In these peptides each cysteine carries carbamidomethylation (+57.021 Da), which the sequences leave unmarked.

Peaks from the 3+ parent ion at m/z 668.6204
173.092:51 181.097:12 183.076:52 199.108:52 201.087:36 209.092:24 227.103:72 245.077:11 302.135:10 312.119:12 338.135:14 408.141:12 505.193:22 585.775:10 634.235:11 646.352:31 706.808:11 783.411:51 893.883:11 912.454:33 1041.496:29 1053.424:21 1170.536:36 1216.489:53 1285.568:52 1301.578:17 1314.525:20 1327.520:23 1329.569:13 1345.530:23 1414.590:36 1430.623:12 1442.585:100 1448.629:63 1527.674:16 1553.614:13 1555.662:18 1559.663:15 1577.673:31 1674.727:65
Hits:
#1 EAEPEYDEEEHREQIT, 0.99
Modified residues: none | Elemental formula: C83H122N22O36 | Calculated mass: 2002.8392 Da | Error: +0.1 ppm | Matched intensity: 67% | Bond coverage: 10 of 15 | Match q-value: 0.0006
Peak assignments:
  646.352 y5+
  783.411 y6+
  912.454 y7+
  1041.496 y8+
  1170.536 y9+
  585.775 y9++
  1285.568 y10+
  1448.629 y11+
  1577.673 y12+
  1674.727 y13+
  201.087 b2+
  1430.623 y11-H2O+
  1559.663 y12-H2O+
  183.076 b2-H2O+
  312.119 b3-H2O+
  173.092 a2+
  302.135 a3+
  199.108 internal EP-CO
  209.092 internal EP-H2O
  227.103 internal EP
  245.077 internal DE
  408.141 internal EYD
  505.193 internal PEYD
  634.235 internal PEYDE

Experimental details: The sample was prepared from Caenorhabditis elegans. The enzyme used for digestion was chymotrypsin.